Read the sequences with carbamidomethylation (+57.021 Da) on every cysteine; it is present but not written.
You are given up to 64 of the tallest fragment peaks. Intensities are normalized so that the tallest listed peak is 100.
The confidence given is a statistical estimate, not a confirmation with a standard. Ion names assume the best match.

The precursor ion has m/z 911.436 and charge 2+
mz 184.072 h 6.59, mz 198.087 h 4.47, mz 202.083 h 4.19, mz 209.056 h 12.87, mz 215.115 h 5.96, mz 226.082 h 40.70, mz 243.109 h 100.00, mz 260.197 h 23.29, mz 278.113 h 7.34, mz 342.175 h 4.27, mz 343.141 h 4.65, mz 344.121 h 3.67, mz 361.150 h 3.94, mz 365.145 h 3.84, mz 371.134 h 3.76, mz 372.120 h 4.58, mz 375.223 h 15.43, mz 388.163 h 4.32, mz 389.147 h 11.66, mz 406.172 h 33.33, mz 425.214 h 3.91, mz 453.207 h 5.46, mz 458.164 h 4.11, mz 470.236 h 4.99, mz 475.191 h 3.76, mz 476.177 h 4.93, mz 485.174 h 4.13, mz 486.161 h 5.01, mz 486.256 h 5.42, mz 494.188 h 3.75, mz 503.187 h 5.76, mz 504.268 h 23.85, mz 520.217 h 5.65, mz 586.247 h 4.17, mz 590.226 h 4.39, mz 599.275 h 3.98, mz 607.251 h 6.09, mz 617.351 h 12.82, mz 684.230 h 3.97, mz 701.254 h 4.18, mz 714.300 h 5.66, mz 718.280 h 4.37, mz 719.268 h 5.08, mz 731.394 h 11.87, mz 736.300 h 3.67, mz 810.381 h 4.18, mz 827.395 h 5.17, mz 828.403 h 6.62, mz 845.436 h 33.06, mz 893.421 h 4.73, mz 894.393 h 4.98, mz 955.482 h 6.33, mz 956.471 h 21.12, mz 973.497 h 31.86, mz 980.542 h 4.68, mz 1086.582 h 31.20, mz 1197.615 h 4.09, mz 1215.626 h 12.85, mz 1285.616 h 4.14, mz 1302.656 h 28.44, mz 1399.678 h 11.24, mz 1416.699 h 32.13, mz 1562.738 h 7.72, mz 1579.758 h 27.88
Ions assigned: 260.20 (y2 +LK); 375.22 (y3 +D); 504.27 (y4 +E); 617.35 (y5 +I); 731.39 (y6 +N); 845.44 (y7 +N); 973.50 (y8 +Q); 1086.58 (y9 +I); 1215.63 (y10 +E); 1302.66 (y11 +S); 1416.70 (y12 +N); 1579.76 (y13 +Y); 243.11 (b2 +NQ); 406.17 (b3 +Y); 520.22 (b4 +N); 607.25 (b5 +S); 486.26 (y4-H2O); 828.40 (y7-NH3); 955.48 (y8-H2O); 956.47 (y8-NH3); 1197.62 (y10-H2O); 1285.62 (y11-NH3); 1399.68 (y12-NH3); 1562.74 (y13-NH3); 226.08 (b2-NH3); 388.16 (b3-H2O); 389.15 (b3-NH3); 503.19 (b4-NH3); 590.23 (b5-NH3); 718.28 (b6-H2O); 719.27 (b6-NH3); 215.12 (a2); 184.07 (int. NS-H2O); 202.08 (int. NS); 278.11 (int. YN); 342.18 (int. NNI); 365.15 (int. YNS); 470.24 (int. IQNN); 494.19 (int. YNSE)
Candidate: NQYNSEIQNNIEDLK, probability 99%
Bonds covered: 12 of 14 | Protein's organism: Bombyx mori | Measured neutral mass: 1820.857 Da | Order not shown by the fragments: N1-Q2, L14-K15

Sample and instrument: The sample under study is from Bombyx mori. Experimental condition: material: whole animal; time: egg, freshly laid (white); stage: egg. The protein sample was treated with trypsin for digestion. Fragmentation by HCD; spectra measured on Orbitrap Exploris 480.